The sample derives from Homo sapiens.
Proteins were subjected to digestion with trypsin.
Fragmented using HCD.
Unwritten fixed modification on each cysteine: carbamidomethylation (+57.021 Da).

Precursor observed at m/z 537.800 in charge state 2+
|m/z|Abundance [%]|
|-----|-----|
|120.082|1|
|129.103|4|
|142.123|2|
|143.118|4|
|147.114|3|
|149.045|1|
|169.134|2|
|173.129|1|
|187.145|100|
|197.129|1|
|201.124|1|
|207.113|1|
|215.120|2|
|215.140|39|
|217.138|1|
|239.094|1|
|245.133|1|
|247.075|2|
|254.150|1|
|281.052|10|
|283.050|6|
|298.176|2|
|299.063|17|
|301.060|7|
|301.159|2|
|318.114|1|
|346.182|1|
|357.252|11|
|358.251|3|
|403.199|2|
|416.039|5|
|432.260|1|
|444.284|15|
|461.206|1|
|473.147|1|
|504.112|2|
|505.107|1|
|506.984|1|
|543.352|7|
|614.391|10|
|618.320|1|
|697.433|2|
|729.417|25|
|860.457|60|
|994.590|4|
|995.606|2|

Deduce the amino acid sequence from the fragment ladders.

At charge 2+, a precursor m/z of 537.800 gives a neutral mass of 1073.585 Da.

Starting from water plus a proton (19.018), the y series reads from the C-terminus:
y1 147.114: +128.096 = K
y3 357.252: +210.138 = possibly L/I + P (order not shown)
y4 444.284: +87.032 = S
y5 543.352: +99.068 = V
y6 614.391: +71.039 = A
y7 729.417: +115.026 = maybe D
y8 860.457: +131.040 = M
Whole peptide (MH+) minus the last y ion: 214.14 = possibly L/I + T (order not shown)

The b series goes from the N-terminus, and its starting value is a proton (1.007):
b2 215.140: +214.133 = possibly L/I + T (order not shown)
b3 346.182: +131.042 = M
b4 461.206: +115.024 = maybe D

Reading, N- to C-terminus: (214.133 Da)M(115.024 Da)AVS(210.138 Da)K (unresolved stretches are given as masses).

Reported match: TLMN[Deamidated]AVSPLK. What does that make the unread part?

TL weighs 214.132, for the gap of 214.133.
N[Deamidated] weighs 115.027, for the gap of 115.024.
PL weighs 210.137, for the gap of 210.138.
Its calculated mass is 1073.579 Da, and the precursor gives 1073.585.

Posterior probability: 0.99
Explained peaks: {"y1-H2O": 129.103, "y1": 147.114, "a2": 187.145, "b2-H2O": 197.129, "b2": 215.140, "int(LM-CO)": 217.138, "int(LM)": 245.133, "int(MN[Deamidated])": 247.075, "int(SPL)": 298.176, "int(MN[Deamidated]A)": 318.114, "b3": 346.182, "y3": 357.252, "y4": 444.284, "b4": 461.206, "y5": 543.352, "y6": 614.391, "y7": 729.417, "y8": 860.457}